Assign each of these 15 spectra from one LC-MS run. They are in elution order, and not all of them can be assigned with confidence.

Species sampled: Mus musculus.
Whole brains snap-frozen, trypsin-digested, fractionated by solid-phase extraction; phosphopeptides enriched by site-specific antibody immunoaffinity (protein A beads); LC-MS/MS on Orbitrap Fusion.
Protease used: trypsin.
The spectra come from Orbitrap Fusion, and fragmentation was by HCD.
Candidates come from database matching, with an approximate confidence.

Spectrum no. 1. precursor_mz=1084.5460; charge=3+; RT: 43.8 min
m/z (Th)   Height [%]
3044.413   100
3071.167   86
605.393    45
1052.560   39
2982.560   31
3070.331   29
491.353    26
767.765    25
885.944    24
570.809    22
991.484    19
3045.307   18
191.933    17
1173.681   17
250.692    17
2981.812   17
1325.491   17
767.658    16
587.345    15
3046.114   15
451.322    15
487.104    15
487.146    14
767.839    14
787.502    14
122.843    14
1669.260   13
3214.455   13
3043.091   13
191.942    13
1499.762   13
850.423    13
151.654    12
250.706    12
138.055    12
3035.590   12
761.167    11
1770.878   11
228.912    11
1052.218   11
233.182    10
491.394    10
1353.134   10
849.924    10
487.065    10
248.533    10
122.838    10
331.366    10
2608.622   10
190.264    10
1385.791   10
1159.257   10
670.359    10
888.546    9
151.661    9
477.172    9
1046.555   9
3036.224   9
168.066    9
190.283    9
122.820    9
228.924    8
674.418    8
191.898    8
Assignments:
- 451.322: y1
- 605.393: y3
- 570.809: b7^2
- 670.359: b9^2
- 849.924: b13^2
- 674.418: y4-H3PO4
- 787.502: y5-H3PO4
- 888.546: y6-H3PO4
- 1173.681: y9-H3PO4
- 587.345: y9-H3PO4^2
- 850.423: b13^2 M+1
Candidate: (+304.21)-REHANIDAQSGSQAPNPSTTIS(+79.97)PGK(+304.21), probability 0.90
Share of listed intensity explained: 17% | Protein match: NAD-dependent protein deacetylase sirtuin-2 (Sirt2, Q8VDQ8) | Species: Mus musculus | Observed mass: 3250.616 Da

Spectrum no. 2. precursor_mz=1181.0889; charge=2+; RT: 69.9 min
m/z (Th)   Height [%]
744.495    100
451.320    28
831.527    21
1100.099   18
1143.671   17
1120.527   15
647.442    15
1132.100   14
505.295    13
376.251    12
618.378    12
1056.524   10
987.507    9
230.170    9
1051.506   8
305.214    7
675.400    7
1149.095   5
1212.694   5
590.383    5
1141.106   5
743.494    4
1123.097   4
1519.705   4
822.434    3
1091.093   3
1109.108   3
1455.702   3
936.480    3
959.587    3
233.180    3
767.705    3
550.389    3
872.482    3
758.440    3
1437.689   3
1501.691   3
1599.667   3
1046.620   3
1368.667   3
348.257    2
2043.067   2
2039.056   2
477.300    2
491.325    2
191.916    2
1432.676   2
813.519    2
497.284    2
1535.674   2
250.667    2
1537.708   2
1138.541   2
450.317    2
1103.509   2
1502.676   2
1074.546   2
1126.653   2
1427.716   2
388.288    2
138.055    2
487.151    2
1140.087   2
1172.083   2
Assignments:
- 451.320: y1
- 550.389: y2
- 647.442: y3
- 744.495: y4
- 831.527: y5
- 959.587: y6
- 1046.620: y7
- 1143.671: y8
- 376.251: b1
- 505.295: b2
- 618.378: b3
- 675.400: b4
- 822.434: b5
- 936.480: b6
- 1051.506: b7
- 813.519: y5-H2O
- 1126.653: y8-NH3
- 1212.694: y9-H3PO4
- 758.440: b5-CH4SO
- 872.482: b6-CH4SO
- 987.507: b7-CH4SO
- 1120.527: b8-H3PO4
- 1432.676: b11-H3PO4
- 1519.705: b12-H3PO4
- 1599.667: b12-H2O
- 348.257: a1
- 477.300: a2
- 590.383: a3
- 1132.100: precursor-H3PO4^2
- 1149.095: precursor-CH4SO^2
- 1172.083: precursor-H2O^2
- 305.214: cleaved tag
Candidate: (+304.21)-AELGM(+15.99)NDS(+79.97)PSQSPPVK(+304.21), probability 0.99
Share of listed intensity explained: 76% | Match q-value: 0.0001 | Observed mass: 2360.163 Da

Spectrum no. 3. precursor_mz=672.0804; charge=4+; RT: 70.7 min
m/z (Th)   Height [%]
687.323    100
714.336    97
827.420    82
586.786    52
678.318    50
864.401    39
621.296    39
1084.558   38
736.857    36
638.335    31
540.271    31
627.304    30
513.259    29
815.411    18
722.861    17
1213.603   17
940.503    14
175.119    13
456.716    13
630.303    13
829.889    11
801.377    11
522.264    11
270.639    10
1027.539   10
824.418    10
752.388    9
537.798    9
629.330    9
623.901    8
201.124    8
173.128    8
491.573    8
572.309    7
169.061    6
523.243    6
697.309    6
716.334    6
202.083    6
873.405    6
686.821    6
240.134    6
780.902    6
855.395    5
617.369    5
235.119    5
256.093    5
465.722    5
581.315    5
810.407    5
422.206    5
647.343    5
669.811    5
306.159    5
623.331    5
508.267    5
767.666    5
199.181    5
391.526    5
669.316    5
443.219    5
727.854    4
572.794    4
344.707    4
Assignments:
- 175.119: y1
- 306.159: y2
- 443.219: y3
- 540.271: y4
- 270.639: y4^2
- 627.304: y5
- 714.336: y6
- 827.420: y7
- 940.503: y8
- 1027.539: y9
- 1084.558: y10
- 1213.603: y11
- 422.206: b5^2
- 465.722: b6^2
- 522.264: b7^2
- 586.786: b8^2
- 630.303: b9^2
- 687.323: b10^2
- 736.857: b11^2
- 801.377: b12^2
- 829.889: b13^2
- 873.405: b14^2
- 523.243: y4-NH3
- 697.309: y6-NH3
- 617.369: b3-H3PO4
- 344.707: b4-H3PO4^2
- 456.716: b6-H2O^2
- 513.259: b7-H2O^2
- 537.798: b8-H3PO4^2
- 581.315: b9-H3PO4^2
- 621.296: b9-H2O^2
- 638.335: b10-H3PO4^2
- 678.318: b10-H2O^2
- 727.854: b11-H2O^2
- 752.388: b12-H3PO4^2
- 780.902: b13-H3PO4^2
- 824.418: b14-H3PO4^2
- 864.401: b14-H2O^2
- 173.128: internal-SL-CO
- 201.124: internal-SL
- 202.083: internal-SN
- 235.119: internal-PH
Candidate: (+304.21)-RS(+79.97)SAGSLESNVEGSIISSPHMR, probability 0.50 or (+304.21)-RSS(+79.97)AGSLESNVEGSIISSPHMR, probability 0.50
Protein match: IQ motif and Sec7 domain 1 (Iqsec1, E9PUA3) | Species: Mus musculus | Observed mass: 2684.292 Da

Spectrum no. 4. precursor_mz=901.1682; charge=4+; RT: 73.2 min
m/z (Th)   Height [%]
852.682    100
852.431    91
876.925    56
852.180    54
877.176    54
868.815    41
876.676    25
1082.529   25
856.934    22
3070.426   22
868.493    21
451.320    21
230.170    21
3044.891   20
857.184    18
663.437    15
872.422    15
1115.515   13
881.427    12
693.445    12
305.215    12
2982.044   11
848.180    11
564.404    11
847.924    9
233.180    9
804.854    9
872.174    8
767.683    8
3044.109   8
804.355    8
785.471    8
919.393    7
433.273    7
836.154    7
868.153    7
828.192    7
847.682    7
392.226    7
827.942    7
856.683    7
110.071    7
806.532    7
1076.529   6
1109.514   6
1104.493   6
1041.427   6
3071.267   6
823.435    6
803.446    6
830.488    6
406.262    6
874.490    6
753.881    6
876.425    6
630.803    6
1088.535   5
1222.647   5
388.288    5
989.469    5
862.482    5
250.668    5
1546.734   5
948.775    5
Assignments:
- 451.320: y1
- 564.404: y2
- 693.445: y3
- 806.532: y4
- 663.437: y6^2
- 785.471: y8^2
- 433.273: b1
- 989.469: b7-H3PO4
- 1104.493: b8-H3PO4
- 630.803: b9-H3PO4^2
- 876.676: precursor-H3PO4^4
- 305.215: cleaved tag
- 876.925: precursor-H3PO4^4 M+1
- 877.176: precursor-H3PO4^4 M+2
Candidate: (+304.21)-QNGSNDS(+79.97)DRYS(+79.97)DNDEDSK(+304.21)IELK(+304.21), probability 0.30 or (+304.21)-QNGS(+79.97)NDSDRYS(+79.97)DNDEDSK(+304.21)IELK(+304.21), probability 0.25 or (+304.21)-QNGS(+79.97)NDSDRY(+79.97)SDNDEDSK(+304.21)IELK(+304.21), probability 0.20 or (+304.21)-QNGSNDS(+79.97)DRY(+79.97)SDNDEDSK(+304.21)IELK(+304.21), probability 0.15
Protein match: Lamina-associated polypeptide 2, isoforms beta/delta/epsilon/gamma (Tmpo, Q61029) | Species: Mus musculus | Observed mass: 3600.644 Da

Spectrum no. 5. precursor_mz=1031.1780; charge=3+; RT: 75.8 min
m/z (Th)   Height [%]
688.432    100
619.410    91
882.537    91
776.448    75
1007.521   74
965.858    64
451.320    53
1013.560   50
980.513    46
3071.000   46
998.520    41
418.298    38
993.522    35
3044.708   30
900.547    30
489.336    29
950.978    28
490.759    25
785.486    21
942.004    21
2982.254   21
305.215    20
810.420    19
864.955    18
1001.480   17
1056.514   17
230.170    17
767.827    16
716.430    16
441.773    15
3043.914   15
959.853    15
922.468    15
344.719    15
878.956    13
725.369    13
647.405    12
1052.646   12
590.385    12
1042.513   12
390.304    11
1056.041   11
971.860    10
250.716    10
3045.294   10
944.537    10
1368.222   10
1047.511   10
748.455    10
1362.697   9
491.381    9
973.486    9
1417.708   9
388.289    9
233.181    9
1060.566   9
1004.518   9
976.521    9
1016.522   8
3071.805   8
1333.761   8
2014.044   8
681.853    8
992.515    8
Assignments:
- 451.320: y1
- 619.410: y3
- 980.513: y6
- 490.759: y6^2
- 418.298: b1
- 489.336: b2
- 590.385: b3
- 647.405: b4
- 776.448: b5
- 944.537: b7
- 1056.514: b18^2
- 688.432: y4-H3PO4
- 344.719: y4-H3PO4^2
- 785.486: y5-H3PO4
- 882.537: y6-H3PO4
- 441.773: y6-H3PO4^2
- 1052.646: y8-H3PO4
- 1333.761: y11-H3PO4
- 942.004: y16-H3PO4^2
- 1013.560: b8-H3PO4
- 1362.697: b11-H3PO4
- 681.853: b11-H3PO4^2
- 725.369: b12-H3PO4^2
- 810.420: b14-H3PO4^2
- 878.956: b15-H3PO4^2
- 922.468: b16-H3PO4^2
- 950.978: b17-H3PO4^2
- 2014.044: b18-H3PO4
- 1007.521: b18-H3PO4^2
- 1047.511: b18-H2O^2
- 1056.041: b19-H3PO4^2
- 390.304: a1
- 748.455: a5
- 998.520: precursor-H3PO4^3
- 305.215: cleaved tag
Candidate: (+304.21)-LATGEPAS(+79.97)PHDSLGHSGLPPS(+79.97)PAK(+304.21), probability 0.99
Share of listed intensity explained: 68% | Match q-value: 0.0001 | Protein match: Voltage-dependent P/Q-type calcium channel subunit alpha-1A (Cacna1a, P97445) | Species: Mus musculus | Observed mass: 3090.512 Da

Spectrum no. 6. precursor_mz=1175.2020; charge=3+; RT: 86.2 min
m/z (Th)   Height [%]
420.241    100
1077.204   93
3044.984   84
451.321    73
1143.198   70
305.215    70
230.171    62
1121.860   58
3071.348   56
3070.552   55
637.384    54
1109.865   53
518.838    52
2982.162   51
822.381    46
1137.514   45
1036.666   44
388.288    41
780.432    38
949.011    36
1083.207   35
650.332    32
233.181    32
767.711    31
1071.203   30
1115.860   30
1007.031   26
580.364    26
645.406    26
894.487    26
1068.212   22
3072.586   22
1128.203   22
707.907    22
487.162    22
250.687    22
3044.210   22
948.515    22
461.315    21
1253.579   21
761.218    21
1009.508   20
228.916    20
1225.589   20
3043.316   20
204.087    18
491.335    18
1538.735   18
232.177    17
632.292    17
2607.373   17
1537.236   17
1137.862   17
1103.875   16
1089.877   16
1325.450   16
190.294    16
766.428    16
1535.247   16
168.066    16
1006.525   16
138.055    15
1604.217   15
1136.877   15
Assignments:
- 451.321: y1
- 580.364: y2
- 637.384: y3
- 766.428: y4
- 894.487: y5
- 1009.508: y6
- 1253.579: y8
- 305.215: cleaved tag
Candidate: (+304.21)-NLAK(+304.21)PGVTS(+79.97)TS(+79.97)DSEDEDDQEGEK(+304.21), probability 0.15 or (+304.21)-NLAK(+304.21)PGVTS(+79.97)TSDS(+79.97)EDEDDQEGEK(+304.21), probability 0.15 or (+304.21)-NLAK(+304.21)PGVTSTS(+79.97)DS(+79.97)EDEDDQEGEK(+304.21), probability 0.10 or (+304.21)-NLAK(+304.21)PGVT(+79.97)S(+79.97)TSDSEDEDDQEGEK(+304.21), probability 0.10
Observed mass: 3522.584 Da

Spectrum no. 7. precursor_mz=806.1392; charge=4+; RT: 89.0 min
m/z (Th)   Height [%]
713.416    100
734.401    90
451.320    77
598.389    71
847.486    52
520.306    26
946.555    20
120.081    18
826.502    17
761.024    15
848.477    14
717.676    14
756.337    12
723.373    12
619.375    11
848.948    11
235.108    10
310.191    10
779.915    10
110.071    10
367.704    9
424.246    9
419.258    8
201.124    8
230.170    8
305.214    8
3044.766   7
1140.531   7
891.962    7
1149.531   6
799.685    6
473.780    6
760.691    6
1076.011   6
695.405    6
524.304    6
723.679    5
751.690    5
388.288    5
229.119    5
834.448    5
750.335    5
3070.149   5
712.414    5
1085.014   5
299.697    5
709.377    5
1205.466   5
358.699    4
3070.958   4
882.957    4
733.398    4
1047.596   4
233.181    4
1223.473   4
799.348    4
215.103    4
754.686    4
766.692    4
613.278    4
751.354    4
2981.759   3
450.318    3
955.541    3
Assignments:
- 451.320: y1
- 598.389: y2
- 299.697: y2^2
- 713.416: y3
- 826.502: y4
- 955.541: y5
- 419.258: b1
- 520.306: b2
- 619.375: b3
- 734.401: b4
- 847.486: b5
- 946.555: b6
- 1047.596: b7
- 723.373: b10^2
- 779.915: b11^2
- 891.962: b13^2
- 756.337: b17^3
- 799.348: b18^3
- 695.405: y3-H2O
- 882.957: b13-H2O^2
- 1085.014: b17-H3PO4^2
- 1149.531: b18-H3PO4^2
- 201.124: internal-TV
- 215.103: internal-VD
- 229.119: internal-DL
- 110.071: imm. H
- 120.081: imm. F
- 305.214: cleaved tag
- 799.685: b18^3 M+1
Candidate: (+304.21)-NTVDLVTTC(+57.02)HIHSSS(+79.97)DDEIDFK(+304.21), probability 0.40 or (+304.21)-NTVDLVTTC(+57.02)HIHSS(+79.97)SDDEIDFK(+304.21), probability 0.30 or (+304.21)-NTVDLVTTC(+57.02)HIHS(+79.97)SSDDEIDFK(+304.21), probability 0.25
Observed mass: 3220.528 Da

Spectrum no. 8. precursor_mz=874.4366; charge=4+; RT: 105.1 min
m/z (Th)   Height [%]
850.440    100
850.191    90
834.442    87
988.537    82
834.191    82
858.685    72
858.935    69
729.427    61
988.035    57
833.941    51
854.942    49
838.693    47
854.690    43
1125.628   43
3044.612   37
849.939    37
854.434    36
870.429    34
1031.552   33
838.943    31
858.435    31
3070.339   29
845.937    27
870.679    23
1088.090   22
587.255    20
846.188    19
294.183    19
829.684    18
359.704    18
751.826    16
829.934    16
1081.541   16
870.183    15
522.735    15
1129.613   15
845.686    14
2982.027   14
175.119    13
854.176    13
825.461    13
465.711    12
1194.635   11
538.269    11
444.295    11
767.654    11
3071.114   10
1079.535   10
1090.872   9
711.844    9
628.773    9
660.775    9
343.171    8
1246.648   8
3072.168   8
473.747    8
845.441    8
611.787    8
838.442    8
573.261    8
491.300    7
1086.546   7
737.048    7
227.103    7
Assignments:
- 175.119: y1
- 444.295: y4
- 729.427: y7
- 1125.628: y11
- 825.461: y16^2
- 988.035: y19^2
- 1031.552: y20^2
- 1088.090: y21^2
- 343.171: b3^2
- 465.711: b5^2
- 522.735: b6^2
- 587.255: b7^2
- 660.775: b8^2
- 294.183: b3-H3PO4^2
- 359.704: b4-H3PO4^2
- 473.747: b6-H3PO4^2
- 538.269: b7-H3PO4^2
- 611.787: b8-H3PO4^2
- 711.844: b10-H3PO4^2
- 751.826: b10-H2O^2
- 849.939: precursor-H3PO4^4
- 858.435: precursor-CH4SO^4
- 870.183: precursor-NH3^4
- 850.191: precursor-H3PO4^4 M+1
- 850.440: precursor-H3PO4^4 M+2
- 858.685: precursor-CH4SO^4 M+1
- 858.935: precursor-CH4SO^4 M+2
- 870.429: precursor-NH3^4 M+1
- 870.679: precursor-NH3^4 M+2
- 988.537: y19^2 M+1
Candidate: (+304.21)-RGS(+79.97)MNNEM(+15.99)LSPEVGPVRDPLADGVEVLGR, probability 0.90
Share of listed intensity explained: 55% | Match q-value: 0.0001 | Protein match: Membrane-associated phosphatidylinositol transfer protein 1 (Pitpnm1, O35954) | Species: Mus musculus | Observed mass: 3493.717 Da

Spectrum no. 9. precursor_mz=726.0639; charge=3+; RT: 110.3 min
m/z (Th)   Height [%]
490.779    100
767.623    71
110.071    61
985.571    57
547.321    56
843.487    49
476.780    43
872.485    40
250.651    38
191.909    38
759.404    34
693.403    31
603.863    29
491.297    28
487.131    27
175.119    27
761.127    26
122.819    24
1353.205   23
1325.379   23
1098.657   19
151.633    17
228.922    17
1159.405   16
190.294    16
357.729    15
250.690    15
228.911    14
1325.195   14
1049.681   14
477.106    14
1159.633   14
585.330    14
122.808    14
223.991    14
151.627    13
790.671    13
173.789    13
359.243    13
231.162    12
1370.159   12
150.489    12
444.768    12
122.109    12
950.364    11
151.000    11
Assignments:
- 175.119: y1
- 359.243: y3
- 585.330: y5
- 759.404: y7
- 872.485: y8
- 985.571: y9
- 1098.657: y10
- 843.487: b5-H3PO4
- 490.779: b6-H3PO4^2
- 547.321: b7-H3PO4^2
- 603.863: b8-H3PO4^2
- 693.403: precursor-H3PO4^3
- 110.071: imm. H
Candidate: (+304.21)-LVS(+79.97)QEHLLLSSPEALR, probability 0.99
Share of listed intensity explained: 45% | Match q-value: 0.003 | Protein match: Protein shisa-7 (Shisa7, Q8C3Q5) | Species: Mus musculus | Observed mass: 2175.170 Da

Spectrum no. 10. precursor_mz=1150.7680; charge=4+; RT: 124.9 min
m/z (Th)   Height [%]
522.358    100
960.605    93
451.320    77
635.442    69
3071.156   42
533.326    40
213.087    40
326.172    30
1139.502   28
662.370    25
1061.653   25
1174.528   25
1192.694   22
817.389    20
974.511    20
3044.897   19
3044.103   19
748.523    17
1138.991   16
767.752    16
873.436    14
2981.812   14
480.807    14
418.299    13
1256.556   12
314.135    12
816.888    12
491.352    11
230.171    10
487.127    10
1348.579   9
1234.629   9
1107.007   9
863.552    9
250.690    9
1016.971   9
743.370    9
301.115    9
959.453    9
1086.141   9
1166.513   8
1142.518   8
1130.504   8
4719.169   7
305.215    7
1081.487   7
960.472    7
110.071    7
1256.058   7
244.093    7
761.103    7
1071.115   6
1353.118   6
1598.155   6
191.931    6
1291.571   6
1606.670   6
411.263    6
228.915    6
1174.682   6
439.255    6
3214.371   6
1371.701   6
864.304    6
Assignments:
- 451.320: y1
- 522.358: y2
- 635.442: y3
- 748.523: y4
- 863.552: y5
- 960.605: y6
- 480.807: y6^2
- 1061.653: y7
- 1192.694: y8
- 418.299: b1
- 533.326: b2
- 662.370: b3
- 974.511: b6
- 1234.629: b8
- 743.370: b10^2
- 816.888: b11^2
- 873.436: b12^2
- 959.453: b14^2
- 1016.971: b15^2
- 1081.487: b16^2
- 1138.991: b17^2
- 1174.528: b18^2
- 1256.058: b19^2
- 1174.682: y8-H2O
- 1606.670: y26-NH3^2
- 1348.579: b21-NH3^2
- 213.087: internal-PD
- 244.093: internal-NE
- 301.115: internal-EGN
- 314.135: internal-TPD
- 326.172: internal-PDI
- 439.255: internal-PDIL
- 110.071: imm. H
- 305.215: cleaved tag
- 817.389: b11^2 M+1
- 1139.502: b17^2 M+1
- 1256.556: b19^2 M+1
Candidate: (+304.21)-IDEPNTPYHNM(+15.99)IGDDEDAYSDS(+79.97)EGNEVMTPDILAK(+304.21), probability 0.55 or (+304.21)-IDEPNTPYHNM(+15.99)IGDDEDAYS(+79.97)DSEGNEVMTPDILAK(+304.21), probability 0.30 or (+304.21)-IDEPNTPYHNM(+15.99)IGDDEDAY(+79.97)SDSEGNEVMTPDILAK(+304.21), probability 0.10
Observed mass: 4599.043 Da

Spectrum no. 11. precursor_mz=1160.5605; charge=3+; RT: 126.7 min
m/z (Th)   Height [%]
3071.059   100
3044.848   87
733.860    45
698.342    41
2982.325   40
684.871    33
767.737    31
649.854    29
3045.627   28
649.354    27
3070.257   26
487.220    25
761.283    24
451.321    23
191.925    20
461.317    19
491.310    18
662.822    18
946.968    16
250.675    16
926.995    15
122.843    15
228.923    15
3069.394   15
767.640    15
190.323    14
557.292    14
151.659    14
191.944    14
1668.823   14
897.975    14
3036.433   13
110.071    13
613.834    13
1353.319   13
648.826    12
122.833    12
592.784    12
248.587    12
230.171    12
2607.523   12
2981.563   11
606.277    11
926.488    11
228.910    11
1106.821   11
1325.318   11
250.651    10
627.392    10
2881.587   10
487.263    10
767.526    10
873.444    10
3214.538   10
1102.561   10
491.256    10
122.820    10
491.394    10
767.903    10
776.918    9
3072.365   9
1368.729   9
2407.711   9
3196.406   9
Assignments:
- 461.317: b1
- 606.277: b7^2
- 662.822: b8^2
- 698.342: b9^2
- 733.860: b10^2
- 946.968: b14^2
- 627.392: b3-H3PO4
- 557.292: b7-H3PO4^2
- 613.834: b8-H3PO4^2
- 649.354: b9-H3PO4^2
- 1368.729: b10-H3PO4
- 684.871: b10-H3PO4^2
- 776.918: b12-H3PO4^2
- 873.444: b13-H2O^2
- 897.975: b14-H3PO4^2
- 926.488: b15-H3PO4^2
- 110.071: imm. H
- 649.854: b9-H3PO4^2 M+1
- 926.995: b15-H3PO4^2 M+1
Candidate: (+304.21)-RPS(+79.97)HEGYLAAPSLEGPGPDGDGQM(+15.99)QLVTSL, probability 0.90
Share of listed intensity explained: 30% | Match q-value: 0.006 | Protein match: Adhesion G protein-coupled receptor L1 (Adgrl1, Q80TR1) | Species: Mus musculus | Observed mass: 3478.660 Da

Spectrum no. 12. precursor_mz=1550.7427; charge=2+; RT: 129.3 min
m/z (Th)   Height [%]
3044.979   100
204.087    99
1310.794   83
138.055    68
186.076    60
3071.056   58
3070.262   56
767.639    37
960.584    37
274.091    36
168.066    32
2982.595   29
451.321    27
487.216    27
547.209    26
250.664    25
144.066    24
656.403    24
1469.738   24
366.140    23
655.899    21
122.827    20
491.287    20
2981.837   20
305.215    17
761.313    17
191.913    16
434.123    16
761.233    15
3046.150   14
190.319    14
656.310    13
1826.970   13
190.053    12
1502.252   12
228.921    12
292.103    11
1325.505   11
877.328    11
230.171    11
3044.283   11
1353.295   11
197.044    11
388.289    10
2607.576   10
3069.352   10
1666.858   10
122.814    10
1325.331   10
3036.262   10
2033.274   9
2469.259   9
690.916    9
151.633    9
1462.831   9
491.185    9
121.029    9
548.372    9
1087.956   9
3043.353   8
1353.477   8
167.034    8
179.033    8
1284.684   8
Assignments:
- 451.321: y1
- 960.584: y6
- 1310.794: y9
- 190.053: b1
- 434.123: b3
- 547.209: b4
- 877.328: b7
- 1826.970: y15-H3PO4
- 305.215: cleaved tag
Candidate: (+42.01)-M(+15.99)EDIDQSSLVSSSADS(+79.97)PPRPPPAFK(+304.21), probability 0.80
Observed mass: 3099.471 Da

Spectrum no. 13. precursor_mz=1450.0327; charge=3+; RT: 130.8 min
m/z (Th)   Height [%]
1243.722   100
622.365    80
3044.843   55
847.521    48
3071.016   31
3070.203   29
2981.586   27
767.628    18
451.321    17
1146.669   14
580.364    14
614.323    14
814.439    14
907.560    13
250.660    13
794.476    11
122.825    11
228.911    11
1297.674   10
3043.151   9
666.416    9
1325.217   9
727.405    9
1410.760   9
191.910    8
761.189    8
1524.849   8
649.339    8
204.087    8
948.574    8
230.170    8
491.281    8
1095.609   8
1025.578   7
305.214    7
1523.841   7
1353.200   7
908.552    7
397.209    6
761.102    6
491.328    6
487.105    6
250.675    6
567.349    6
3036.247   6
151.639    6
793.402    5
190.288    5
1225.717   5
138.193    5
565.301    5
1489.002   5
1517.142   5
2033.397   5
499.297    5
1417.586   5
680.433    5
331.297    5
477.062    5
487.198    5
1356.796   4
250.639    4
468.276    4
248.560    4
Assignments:
- 451.321: y1
- 580.364: y2
- 847.521: y5
- 948.574: y6
- 1146.669: y8
- 1243.722: y9
- 622.365: y9^2
- 1356.796: y10
- 499.297: b2
- 614.323: b3
- 727.405: b4
- 814.439: b5
- 1095.609: b8
- 1297.674: b10
- 649.339: b10^2
- 1410.760: b11
- 1523.841: b12
- 1225.717: y9-H2O
- 397.209: internal-PPTT
- 565.301: internal-PPTTPA
- 305.214: cleaved tag
- 1524.849: b12 M+1
Candidate: (+304.21)-GHDLSPLASDILTNTS(+79.97)GSM(+15.99)DEGDDYLPPTTPAVEK(+304.21), probability 0.30 or (+304.21)-GHDLSPLASDILTNTSGS(+79.97)M(+15.99)DEGDDYLPPTTPAVEK(+304.21), probability 0.30 or (+304.21)-GHDLSPLASDILTNT(+79.97)SGSM(+15.99)DEGDDYLPPTTPAVEK(+304.21), probability 0.15 or (+304.21)-GHDLSPLASDILT(+79.97)NTSGSM(+15.99)DEGDDYLPPTTPAVEK(+304.21), probability 0.15
Protein match: Microtubule-associated protein 2 (Map2, P20357) | Species: Mus musculus | Observed mass: 4347.076 Da

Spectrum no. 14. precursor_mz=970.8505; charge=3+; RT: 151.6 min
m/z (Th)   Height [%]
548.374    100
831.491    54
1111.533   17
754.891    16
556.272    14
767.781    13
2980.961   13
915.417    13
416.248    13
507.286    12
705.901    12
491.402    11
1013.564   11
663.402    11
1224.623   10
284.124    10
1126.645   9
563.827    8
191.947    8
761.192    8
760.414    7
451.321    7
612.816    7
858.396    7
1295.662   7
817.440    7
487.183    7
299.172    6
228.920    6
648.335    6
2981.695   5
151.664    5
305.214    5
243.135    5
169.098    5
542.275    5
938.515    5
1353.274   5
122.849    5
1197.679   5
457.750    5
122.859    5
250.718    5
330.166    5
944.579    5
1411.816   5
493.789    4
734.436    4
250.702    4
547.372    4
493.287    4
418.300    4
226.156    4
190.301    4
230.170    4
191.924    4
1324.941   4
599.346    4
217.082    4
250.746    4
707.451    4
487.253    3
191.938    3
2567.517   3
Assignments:
- 451.321: y1
- 548.374: y2
- 663.402: y3
- 734.436: y4
- 831.491: y5
- 416.248: y5^2
- 944.579: y6
- 418.300: b1
- 858.396: b5
- 915.417: b6
- 1111.533: b8
- 1224.623: b9
- 1295.662: b10
- 760.414: b5-H3PO4
- 817.440: b6-H3PO4
- 1013.564: b8-H3PO4
- 1126.645: b9-H3PO4
- 1197.679: b10-H3PO4
- 169.098: internal-PA
- 217.082: internal-SE
- 243.135: internal-EL
- 284.124: internal-EGP
- 299.172: internal-LAN
- 330.166: internal-SEL
- 305.214: cleaved tag
Candidate: (+304.21)-LSS(+79.97)GEGPVLANVSELELPADPK(+304.21), probability 0.55 or (+304.21)-LS(+79.97)SGEGPVLANVSELELPADPK(+304.21), probability 0.45
Protein match: Fibroblast growth factor receptor 3 (Fgfr3, Q61851) | Species: Mus musculus | Observed mass: 2909.530 Da

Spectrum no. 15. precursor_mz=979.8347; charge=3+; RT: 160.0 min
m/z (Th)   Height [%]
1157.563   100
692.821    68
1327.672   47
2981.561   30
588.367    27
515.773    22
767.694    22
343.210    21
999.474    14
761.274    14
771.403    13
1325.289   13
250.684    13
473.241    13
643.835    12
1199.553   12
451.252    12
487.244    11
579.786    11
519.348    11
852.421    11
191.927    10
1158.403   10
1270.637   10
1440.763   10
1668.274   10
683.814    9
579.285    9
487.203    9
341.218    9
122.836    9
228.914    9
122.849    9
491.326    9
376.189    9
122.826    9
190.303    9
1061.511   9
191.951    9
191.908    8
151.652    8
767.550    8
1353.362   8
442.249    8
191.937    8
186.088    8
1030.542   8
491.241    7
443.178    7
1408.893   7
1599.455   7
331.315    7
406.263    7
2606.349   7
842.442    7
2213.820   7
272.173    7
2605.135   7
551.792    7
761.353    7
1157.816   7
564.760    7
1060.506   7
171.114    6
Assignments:
- 272.173: y2
- 343.210: y3
- 771.403: y7
- 842.442: y8
- 487.244: y9^2
- 1060.506: y10
- 1157.563: y11
- 579.285: y11^2
- 1327.672: y13
- 1440.763: y14
- 406.263: b1
- 519.348: b2
- 999.474: b6
- 1199.553: b8
- 588.367: b3-H3PO4
- 852.421: b5-H2O
- 1030.542: b7-H3PO4
- 341.218: internal-GLLG
- 443.178: internal-PSEE
- 579.786: y11^2 M+1
- 1061.511: y10 M+1
Candidate: (+304.21)-TLS(+79.97)PSEEAQGLLGLPSMAAEVEAPR, probability 0.90
Share of listed intensity explained: 42% | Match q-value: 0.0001 | Protein match: 3',5'-cyclic-AMP phosphodiesterase 4A (Pde4a, O89084) | Species: Mus musculus | Observed mass: 2936.482 Da